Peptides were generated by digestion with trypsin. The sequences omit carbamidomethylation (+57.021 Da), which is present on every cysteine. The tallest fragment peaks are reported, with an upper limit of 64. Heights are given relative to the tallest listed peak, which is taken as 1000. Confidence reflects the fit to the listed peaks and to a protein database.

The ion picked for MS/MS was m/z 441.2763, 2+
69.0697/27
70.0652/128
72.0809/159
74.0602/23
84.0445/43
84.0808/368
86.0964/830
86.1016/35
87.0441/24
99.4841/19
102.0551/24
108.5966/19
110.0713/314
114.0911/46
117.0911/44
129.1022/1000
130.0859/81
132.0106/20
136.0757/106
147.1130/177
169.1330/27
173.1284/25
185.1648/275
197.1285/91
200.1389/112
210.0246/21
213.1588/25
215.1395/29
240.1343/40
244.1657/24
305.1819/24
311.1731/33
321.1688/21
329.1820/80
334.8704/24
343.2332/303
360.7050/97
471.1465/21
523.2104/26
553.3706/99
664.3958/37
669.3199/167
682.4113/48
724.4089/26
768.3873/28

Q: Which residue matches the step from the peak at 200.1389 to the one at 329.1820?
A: The two peaks differ by 129.0431; this matches glutamate (E), residue mass 129.0426.

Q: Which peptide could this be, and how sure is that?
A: AKEPIPVK
Confidence: 0.95

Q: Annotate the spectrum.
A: {"129.1022": "y(1)-H2O", "86.0964": "immonium L/I", "84.0808": "immonium K-NH3", "343.2332": "y(3)", "147.1130": "y(1)", "72.0809": "immonium V", "70.0652": "immonium P", "200.1389": "b(2)", "553.3706": "y(5)", "197.1285": "internal PV", "130.0859": "y(1)-NH3", "329.1820": "b(3)", "682.4113": "y(6)", "84.0445": "immonium E-H2O", "664.3958": "y(6)-H2O", "311.1731": "b(3)-H2O", "169.1330": "internal PV-CO", "102.0551": "immonium E"}

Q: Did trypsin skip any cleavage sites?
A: 1, after K2.